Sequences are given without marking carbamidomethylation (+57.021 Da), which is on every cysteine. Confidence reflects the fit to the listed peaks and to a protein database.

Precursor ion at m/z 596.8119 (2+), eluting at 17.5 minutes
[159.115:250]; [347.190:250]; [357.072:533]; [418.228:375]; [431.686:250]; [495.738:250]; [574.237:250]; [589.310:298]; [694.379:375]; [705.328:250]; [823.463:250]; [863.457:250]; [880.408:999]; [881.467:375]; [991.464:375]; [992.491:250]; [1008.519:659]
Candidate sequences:
* LAQGEYIAAEK | 99%
Chemical formula: C53H85N13O18 | Precursor error: -3.6 ppm | Intensity explained: 53% | Backbone bonds with an ion: 5 of 10 | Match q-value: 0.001 | Neutral mass: 1191.609 Da
Peaks accounted for:
* 347.190 = y3
* 418.228 = y4
* 495.738 = y9-H2O++
* 694.379 = y6
* 880.408 = y8
* 991.464 = y9-NH3
* 1008.519 = y9

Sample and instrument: The sample under study is from Opisthorchis viverrini. Vesicles from adult fluke culture medium purified by ultracentrifugation and an iodixanol gradient; trypsin shaving, sonication cargo release, Triton/SDS membrane solubilisation; in-gel digestion (5 slices); Eksigent nanoLC C18, TripleTOF 6600, positive mode, information-dependent acquisition. Conditions of this sample: material: 120k extracellular vesicles from adult worm excretory/secretory products; medium: RPMI 1640 with 1% glucose; extract: intravesicular cargo proteins (sonication release); fraction: gel slice 2. Enzyme used for proteolysis: trypsin. The spectra were recorded on TripleTOF 6600.